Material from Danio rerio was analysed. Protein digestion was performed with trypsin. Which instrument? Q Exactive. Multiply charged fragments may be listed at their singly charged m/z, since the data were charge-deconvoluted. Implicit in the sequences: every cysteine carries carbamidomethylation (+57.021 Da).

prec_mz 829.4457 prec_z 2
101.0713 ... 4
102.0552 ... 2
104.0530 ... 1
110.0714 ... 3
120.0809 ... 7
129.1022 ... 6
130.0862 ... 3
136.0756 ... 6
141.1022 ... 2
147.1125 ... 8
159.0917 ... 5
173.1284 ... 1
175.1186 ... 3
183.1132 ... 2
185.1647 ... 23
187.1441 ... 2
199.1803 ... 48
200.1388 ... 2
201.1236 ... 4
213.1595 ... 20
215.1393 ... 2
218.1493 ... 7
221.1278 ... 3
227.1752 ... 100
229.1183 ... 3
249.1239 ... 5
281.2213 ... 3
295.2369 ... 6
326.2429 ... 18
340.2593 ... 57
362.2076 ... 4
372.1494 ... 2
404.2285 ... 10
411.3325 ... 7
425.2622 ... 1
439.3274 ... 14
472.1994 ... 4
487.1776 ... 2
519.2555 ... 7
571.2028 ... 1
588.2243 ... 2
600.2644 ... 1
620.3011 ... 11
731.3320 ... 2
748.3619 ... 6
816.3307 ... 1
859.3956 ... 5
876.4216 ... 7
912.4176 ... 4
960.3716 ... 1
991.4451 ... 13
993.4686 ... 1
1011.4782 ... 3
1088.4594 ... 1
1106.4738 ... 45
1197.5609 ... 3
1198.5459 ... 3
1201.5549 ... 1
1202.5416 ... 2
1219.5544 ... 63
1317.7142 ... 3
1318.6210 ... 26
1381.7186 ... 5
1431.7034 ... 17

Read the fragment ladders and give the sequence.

At charge 2+, a precursor m/z of 829.4457 gives a neutral mass of 1656.877 Da.

Starting from water plus a proton (19.018), the y series reads from the C-terminus:
y1 147.1125: +128.0947 = K
y2 218.1493: +71.0368 = A
y3 404.2285: +186.0792 = W
y4 519.2555: +115.0270 = D
y5 620.3011: +101.0456 = T
y6 748.3619: +128.0608 = Q
y7 876.4216: +128.0597 = Q
y8 991.4451: +115.0235 = D
y9 1106.4738: +115.0287 = D
y10 1219.5544: +113.0806 = L/I
y11 1318.6210: +99.0666 = V
y12 1431.7034: +113.0824 = L/I
Interval from the last y ion to the full peptide (MH+): 226.18 = possibly L/I + L/I

b series, N-terminal residue first, counted from a proton (1.007):
b2 227.1752: +226.1679 = possibly L/I + L/I
b3 340.2593: +113.0841 = L/I
b4 439.3274: +99.0681 = V

From these steps alone: {226.1679}LVLDDQQTDWAK. Leu and Ile weigh the same, so both are written L.

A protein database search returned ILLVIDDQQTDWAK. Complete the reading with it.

226.1679 = IL (calculated 226.168)
The peptide's calculated mass is 1656.872 Da.

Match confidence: confident, 99%
Assignments:
mz,ion
147.1125,y1+
218.1493,y2+
404.2285,y3+
519.2555,y4+
620.3011,y5+
748.3619,y6+
876.4216,y7+
991.4451,y8+
1106.4738,y9+
1219.5544,y10+
1318.6210,y11+
1431.7034,y12+
227.1752,b2+
340.2593,b3+
439.3274,b4+
129.1022,y1-H2O+
130.0862,y1-NH3+
200.1388,y2-H2O+
201.1236,y2-NH3+
731.3320,y6-NH3+
859.3956,y7-NH3+
1088.4594,y9-H2O+
1201.5549,y10-H2O+
199.1803,a2+
411.3325,a4+
185.1647,int. LV-CO
213.1595,int. LV
229.1183,int. ID
326.2429,int. LLV
372.1494,int. DQQ
472.1994,int. IDDQ
487.1776,int. DDQQ
101.0713,imm(Q)
159.0917,imm(W)